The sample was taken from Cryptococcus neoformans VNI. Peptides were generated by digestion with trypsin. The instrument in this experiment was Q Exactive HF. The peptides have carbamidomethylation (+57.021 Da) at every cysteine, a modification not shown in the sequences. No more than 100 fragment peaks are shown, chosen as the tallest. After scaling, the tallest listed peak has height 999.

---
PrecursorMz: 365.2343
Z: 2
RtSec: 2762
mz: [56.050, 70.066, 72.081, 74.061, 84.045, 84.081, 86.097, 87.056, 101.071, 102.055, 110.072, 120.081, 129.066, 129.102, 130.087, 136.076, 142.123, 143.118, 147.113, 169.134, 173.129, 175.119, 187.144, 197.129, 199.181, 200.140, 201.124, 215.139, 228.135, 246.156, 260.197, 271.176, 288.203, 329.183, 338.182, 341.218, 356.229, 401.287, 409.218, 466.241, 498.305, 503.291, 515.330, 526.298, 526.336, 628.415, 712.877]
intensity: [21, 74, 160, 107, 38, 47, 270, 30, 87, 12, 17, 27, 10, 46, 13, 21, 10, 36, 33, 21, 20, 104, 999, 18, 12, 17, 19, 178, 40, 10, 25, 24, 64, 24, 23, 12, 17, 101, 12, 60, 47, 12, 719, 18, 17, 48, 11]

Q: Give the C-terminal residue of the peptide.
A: Arginine, R.

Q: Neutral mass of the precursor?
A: The value is 728.454 Da, the product of (m/z − 1.00728) and 2.

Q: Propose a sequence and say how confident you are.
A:
1. GLGTLLR [90%]

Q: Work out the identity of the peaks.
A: 74.061 [immonium T] | 86.097 [immonium L/I] | 143.118 [a2] | 175.119 [y1] | 200.140 [a3] | 228.135 [b3] | 271.176 [y2-NH3] | 288.203 [y2] | 329.183 [b4] | 356.229 [prec-H2O^2] | 401.287 [y3]

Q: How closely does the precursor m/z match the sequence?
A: m/z calculated: 365.2345. Resulting error: -0.6 ppm.

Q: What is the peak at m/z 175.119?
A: m/z 175.119 = y1; the last residue (R), charge 1+.